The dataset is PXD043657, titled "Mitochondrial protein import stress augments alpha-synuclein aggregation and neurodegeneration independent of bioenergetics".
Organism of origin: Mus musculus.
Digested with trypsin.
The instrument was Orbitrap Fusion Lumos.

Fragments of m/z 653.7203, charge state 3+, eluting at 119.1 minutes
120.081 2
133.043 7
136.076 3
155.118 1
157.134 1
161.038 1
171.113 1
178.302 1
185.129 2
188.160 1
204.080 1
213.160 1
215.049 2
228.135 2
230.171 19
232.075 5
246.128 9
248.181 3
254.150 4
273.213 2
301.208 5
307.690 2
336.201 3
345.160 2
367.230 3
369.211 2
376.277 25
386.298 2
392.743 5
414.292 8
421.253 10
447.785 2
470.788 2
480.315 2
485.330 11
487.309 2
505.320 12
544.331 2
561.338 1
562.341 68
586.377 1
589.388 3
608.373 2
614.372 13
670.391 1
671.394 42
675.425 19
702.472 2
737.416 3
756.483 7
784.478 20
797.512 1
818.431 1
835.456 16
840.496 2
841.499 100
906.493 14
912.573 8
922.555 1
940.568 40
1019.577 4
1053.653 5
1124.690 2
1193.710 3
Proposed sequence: [TMT6plex]-ALAEGLGVIAC[Carbamidomethyl]IGEK[TMT6plex]
Probability correct: 0.99
Molecular formula: C81[13C]8H153N19[15N]2O25S | Calculated monoisotopic mass: 1958.1276 Da | Mass error: +5.8 ppm | Bond coverage: 14 of 14 | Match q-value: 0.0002 | Protein match: Triosephosphate isomerase (Tpi1, P17751) | Order not fixed by the main ion series: none
Fragment annotation:
* 841.499 = b7+
* 562.341 = y3+
* 671.394 = b5+
* 940.568 = b8+
* 376.277 = y1+
* 784.478 = b6+
* 230.171 = intact tag
* 675.425 = y4+
* 835.456 = y5+
* 906.493 = y6+
* 614.372 = b4+
* 505.320 = y2+
* 485.330 = b3+
* 912.573 = a8+
* 414.292 = b2+
* 756.483 = a6+
* 133.043 = imm(C(cam))
* 1053.653 = b9+
* 232.075 = int(AC[Carbamidomethyl])
* 301.208 = b1+
* 1019.577 = y7+
* 544.331 = y3-H2O+
* 273.213 = a1+
* 386.298 = a2+
* 1124.690 = b10+
* 185.129 = int(LA)
* 345.160 = int(IAC[Carbamidomethyl])
* 228.135 = int(GLG)
* 487.309 = y2-H2O+
* 922.555 = b8-H2O+
* 157.134 = int(LA-CO)
* 586.377 = a4+
* 171.113 = int(GL)
* 213.160 = int(VI)
* 818.431 = y5-NH3+
* 204.080 = int(AC[Carbamidomethyl]-CO)